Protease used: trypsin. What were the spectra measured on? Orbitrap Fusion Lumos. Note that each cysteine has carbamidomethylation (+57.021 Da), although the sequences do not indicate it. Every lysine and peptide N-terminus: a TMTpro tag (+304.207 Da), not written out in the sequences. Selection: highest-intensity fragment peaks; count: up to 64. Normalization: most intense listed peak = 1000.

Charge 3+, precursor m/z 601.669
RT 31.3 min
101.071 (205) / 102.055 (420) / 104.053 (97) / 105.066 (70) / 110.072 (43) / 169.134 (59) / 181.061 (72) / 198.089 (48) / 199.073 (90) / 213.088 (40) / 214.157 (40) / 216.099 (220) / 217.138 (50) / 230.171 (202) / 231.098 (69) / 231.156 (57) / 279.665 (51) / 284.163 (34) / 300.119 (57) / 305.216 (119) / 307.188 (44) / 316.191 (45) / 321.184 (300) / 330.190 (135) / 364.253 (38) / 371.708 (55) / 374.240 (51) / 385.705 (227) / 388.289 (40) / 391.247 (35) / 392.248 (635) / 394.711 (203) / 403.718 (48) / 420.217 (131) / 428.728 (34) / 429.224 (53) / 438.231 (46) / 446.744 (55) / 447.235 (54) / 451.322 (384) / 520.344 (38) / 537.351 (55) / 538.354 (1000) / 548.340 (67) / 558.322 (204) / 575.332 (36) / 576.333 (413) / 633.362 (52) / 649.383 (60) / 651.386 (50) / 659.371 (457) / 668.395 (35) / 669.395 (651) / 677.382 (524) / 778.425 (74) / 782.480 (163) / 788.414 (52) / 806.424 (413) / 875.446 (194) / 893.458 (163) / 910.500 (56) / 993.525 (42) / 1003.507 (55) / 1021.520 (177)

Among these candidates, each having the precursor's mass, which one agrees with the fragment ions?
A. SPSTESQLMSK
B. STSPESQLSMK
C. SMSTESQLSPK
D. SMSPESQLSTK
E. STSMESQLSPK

A, which is SPSTESQLMSK. Totals of matched b and y ions: 10 for A, 8 for B, 2 for C, 2 for D and 2 for E.

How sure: 99%
Matched peaks: 101.071 is imm Q, 102.055 is imm E, 104.053 is imm M, 198.089 is internal SQ-H2O, 213.088 is internal TE-H2O, 216.099 is internal SQ, 231.098 is internal TE, 305.216 is intact tag, 364.253 is a1, 392.248 is b1, 451.322 is y1, 520.344 is y2-H2O, 538.354 is y2, 548.340 is a3, 558.322 is b3-H2O, 576.333 is b3, 649.383 is a4, 651.386 is y3-H2O, 659.371 is b4-H2O, 669.395 is y3, 677.382 is b4, 778.425 is a5, 782.480 is y4, 788.414 is b5-H2O, 806.424 is b5, 875.446 is b6-H2O, 893.458 is b6, 993.525 is a7, 1003.507 is b7-H2O, 1021.520 is b7